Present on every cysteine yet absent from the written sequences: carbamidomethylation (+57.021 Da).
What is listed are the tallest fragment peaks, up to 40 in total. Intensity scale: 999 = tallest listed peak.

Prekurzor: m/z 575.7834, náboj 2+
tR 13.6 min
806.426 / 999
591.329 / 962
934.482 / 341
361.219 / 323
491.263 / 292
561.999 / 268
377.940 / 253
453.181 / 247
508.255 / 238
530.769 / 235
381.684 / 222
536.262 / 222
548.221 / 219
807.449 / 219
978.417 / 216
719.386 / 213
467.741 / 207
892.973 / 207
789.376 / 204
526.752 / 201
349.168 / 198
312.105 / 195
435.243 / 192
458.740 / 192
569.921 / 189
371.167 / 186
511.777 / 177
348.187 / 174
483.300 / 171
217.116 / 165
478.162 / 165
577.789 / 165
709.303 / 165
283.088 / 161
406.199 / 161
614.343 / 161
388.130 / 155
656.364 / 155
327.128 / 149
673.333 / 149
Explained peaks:
- b3-H2O, 327.128
- y3, 361.219
- y8-H2O^2, 458.740
- y8^2, 467.741
- y5, 591.329
- y6, 719.386
- y7, 806.426
- y8, 934.482
Proposed peptide: SEQSQMVVSR
Certainty: near certain, 99%
Close rivals: none in contention
Matched intensity: 35% | Protein: Transcriptional regulator, LysR family (BruAb1_1927, Q57AU9) | Location: 2-11 | Organism: Brucella abortus | Observed mass: 1149.552 Da | Residues the ladder does not order: S1-E2, M6-V7, V8-R10

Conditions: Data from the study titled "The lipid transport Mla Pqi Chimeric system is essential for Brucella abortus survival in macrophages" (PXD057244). Biological source: Brucella abortus. Protease used: trypsin. MS/MS acquired on timsTOF Pro.